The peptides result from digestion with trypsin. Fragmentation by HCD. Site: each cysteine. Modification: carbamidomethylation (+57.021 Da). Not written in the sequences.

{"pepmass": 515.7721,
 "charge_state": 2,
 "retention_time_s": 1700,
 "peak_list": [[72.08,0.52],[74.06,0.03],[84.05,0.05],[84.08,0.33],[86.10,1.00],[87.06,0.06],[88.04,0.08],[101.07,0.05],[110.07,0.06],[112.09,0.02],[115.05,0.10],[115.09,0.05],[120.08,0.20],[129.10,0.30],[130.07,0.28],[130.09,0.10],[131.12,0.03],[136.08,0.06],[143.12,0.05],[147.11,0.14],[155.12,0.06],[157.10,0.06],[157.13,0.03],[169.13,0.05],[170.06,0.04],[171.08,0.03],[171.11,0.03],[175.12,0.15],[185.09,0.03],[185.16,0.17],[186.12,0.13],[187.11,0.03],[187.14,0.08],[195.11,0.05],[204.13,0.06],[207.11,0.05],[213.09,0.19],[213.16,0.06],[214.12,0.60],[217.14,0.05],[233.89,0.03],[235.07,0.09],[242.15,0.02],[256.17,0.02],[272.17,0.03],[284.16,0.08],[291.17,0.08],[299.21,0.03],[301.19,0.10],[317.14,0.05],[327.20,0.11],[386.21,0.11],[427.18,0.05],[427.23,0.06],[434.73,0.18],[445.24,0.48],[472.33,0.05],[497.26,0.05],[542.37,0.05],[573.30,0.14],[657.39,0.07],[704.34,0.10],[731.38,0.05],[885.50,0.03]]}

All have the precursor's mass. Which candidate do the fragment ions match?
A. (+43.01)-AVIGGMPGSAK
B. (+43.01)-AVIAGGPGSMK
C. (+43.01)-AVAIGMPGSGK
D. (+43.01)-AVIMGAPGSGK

Answer: D ((+43.01)-AVIMGAPGSGK).

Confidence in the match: very strong
Ions assigned: 147.11 [y1]; 204.13 [y2]; 291.17 [y3]; 445.24 [y5]; 573.30 [y7]; 704.34 [y8]; 115.05 [b1]; 214.12 [b2]; 327.20 [b3]; 129.10 [y1-18]; 130.09 [y1-17]; 187.11 [y2-17]; 427.23 [y5-18]; 497.26 [b5-18]; 87.06 [a1]; 186.12 [a2]; 299.21 [a3]; 185.16 [internal-VI-28]; 213.16 [internal-VI]; 72.08 [imm. V]; 84.08 [imm. K-17]; 86.10 [imm. L/I]